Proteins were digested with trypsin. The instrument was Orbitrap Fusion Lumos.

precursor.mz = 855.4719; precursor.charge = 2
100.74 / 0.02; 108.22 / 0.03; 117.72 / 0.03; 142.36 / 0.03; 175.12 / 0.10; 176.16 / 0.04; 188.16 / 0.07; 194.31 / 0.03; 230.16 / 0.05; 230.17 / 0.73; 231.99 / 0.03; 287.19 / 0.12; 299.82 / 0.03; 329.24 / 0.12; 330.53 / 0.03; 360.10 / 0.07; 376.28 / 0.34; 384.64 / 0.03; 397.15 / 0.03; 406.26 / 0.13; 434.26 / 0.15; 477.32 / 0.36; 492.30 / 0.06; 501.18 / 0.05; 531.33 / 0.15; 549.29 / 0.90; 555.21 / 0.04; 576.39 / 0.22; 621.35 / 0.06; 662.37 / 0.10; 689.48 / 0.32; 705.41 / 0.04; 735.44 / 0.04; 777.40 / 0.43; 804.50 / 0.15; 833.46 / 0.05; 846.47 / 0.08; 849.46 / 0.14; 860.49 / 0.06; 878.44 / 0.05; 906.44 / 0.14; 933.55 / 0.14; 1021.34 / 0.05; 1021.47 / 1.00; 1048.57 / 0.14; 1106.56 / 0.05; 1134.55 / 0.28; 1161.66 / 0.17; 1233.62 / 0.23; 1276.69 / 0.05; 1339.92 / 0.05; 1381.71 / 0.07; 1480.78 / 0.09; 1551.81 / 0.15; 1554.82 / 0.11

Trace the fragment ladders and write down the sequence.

Precursor at m/z 855.4719 and 2+, hence neutral mass 1708.929 Da.

y ladder, starting at 19.018 for water plus a proton, read from the C-terminus:
y1 376.28: +357.26 = K(+229.16)
y2 477.32: +101.04 = T
y3 576.39: +99.07 = V
y4 689.48: +113.09 = L/I
y5 804.50: +115.02 = D
y6 933.55: +129.05 = E
y7 1048.57: +115.02 = D
y8 1161.66: +113.09 = L/I
y9 1276.69: +115.03 = D
Delta mass, final y ion to intact peptide (MH+): 433.25 = tentatively F + G, after taking off the terminal +229.16, order unknown

b series from the N-terminal end, starting value H+ (1.007):
b1 287.19: +286.18 = G with the terminal +229.16
b2 434.26: +147.07 = F
b3 549.29: +115.03 = D
b4 662.37: +113.08 = L/I
b5 777.40: +115.03 = D
b6 906.44: +129.04 = E
b7 1021.47: +115.03 = D
b8 1134.55: +113.08 = L/I
b9 1233.62: +99.07 = V
From the last b ion to the whole peptide (MH+ - H2O): 458.31 = tentatively K(+229.16) + T, order unknown

Answer: the peptide is (+229.16)-GFDIDEDIVTK(+229.16), with calculated mass 1708.929 Da. The ladders do not distinguish L from I.

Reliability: near certain, 99%
Ion assignments: b7 = 1021.47 | b3 = 549.29 | whole tag = 230.17 | b5 = 777.40 | y2 = 477.32 | y1 = 376.28 | y4 = 689.48 | b8 = 1134.55 | b9 = 1233.62 | y3 = 576.39 | y8 = 1161.66 | b2 = 434.26 | y5 = 804.50 | y7 = 1048.57 | y6 = 933.55 | b6 = 906.44 | a2 = 406.26 | b1 = 287.19 | b4 = 662.37 | precursor-H2O++ = 846.47 | internal DED = 360.10 | y9 = 1276.69 | a8 = 1106.56 | a6 = 878.44